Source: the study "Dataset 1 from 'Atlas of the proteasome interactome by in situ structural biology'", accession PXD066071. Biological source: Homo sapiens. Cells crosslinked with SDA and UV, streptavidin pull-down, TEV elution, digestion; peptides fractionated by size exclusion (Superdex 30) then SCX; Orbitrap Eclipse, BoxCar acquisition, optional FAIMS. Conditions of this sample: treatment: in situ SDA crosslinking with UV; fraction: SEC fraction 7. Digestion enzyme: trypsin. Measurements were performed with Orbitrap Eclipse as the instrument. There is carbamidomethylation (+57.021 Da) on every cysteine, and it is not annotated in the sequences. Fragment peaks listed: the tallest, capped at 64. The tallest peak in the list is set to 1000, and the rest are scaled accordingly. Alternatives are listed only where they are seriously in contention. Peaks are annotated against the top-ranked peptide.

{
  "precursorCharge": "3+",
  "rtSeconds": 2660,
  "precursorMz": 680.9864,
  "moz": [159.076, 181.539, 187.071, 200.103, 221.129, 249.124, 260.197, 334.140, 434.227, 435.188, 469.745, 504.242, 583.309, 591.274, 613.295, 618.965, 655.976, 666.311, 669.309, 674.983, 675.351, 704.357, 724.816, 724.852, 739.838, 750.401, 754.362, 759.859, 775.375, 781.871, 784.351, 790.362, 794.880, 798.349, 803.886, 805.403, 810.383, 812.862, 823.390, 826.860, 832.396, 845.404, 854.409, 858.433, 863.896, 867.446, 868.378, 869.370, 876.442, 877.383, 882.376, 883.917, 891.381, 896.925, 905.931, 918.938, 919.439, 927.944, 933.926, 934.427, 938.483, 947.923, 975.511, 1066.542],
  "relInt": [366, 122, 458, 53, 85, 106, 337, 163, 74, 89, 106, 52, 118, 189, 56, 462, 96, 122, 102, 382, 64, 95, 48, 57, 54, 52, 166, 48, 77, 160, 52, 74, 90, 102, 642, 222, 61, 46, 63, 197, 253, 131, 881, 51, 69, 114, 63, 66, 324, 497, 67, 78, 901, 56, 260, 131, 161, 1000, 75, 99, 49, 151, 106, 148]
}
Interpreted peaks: -
Best candidate: none found
Observed mass: 2039.937 Da